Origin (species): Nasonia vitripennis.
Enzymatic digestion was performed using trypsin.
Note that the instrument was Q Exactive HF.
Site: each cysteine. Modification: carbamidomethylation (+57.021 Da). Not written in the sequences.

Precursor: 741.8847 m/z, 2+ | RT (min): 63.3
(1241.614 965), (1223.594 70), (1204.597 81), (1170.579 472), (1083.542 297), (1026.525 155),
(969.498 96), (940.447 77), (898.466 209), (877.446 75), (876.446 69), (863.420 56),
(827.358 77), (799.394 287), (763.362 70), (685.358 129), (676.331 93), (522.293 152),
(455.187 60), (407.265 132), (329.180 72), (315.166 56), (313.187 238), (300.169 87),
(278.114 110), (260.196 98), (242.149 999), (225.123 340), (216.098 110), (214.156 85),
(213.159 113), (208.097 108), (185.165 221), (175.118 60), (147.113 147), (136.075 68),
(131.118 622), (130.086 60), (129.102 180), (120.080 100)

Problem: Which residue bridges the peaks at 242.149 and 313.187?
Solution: The interval measures 71.038 and matches alanine (A), residue mass 71.037.

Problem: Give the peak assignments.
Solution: 147.11 y1 +K, 260.20 y2 +L, 407.27 y3 +F, 522.29 y4 +D, 685.36 y5 +Y, 799.39 y6 +N, 898.47 y7 +V, 969.50 y8 +A, 1026.53 y9 +G, 1083.54 y10 +G, 1170.58 y11 +S, 1241.61 y12 +A, 242.15 b2 +LQ, 313.19 b3 +A, 129.10 y1-H2O, 130.09 y1-NH3, 676.33 y13-H2O++, 225.12 b2-NH3, 214.16 a2, 216.10 int. ASG, 278.11 int. NY, 120.08 imm(F), 136.08 imm(Y)

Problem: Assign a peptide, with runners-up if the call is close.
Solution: LQASGGAVNYDFLK - 0.99

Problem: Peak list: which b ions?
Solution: b2 and b3.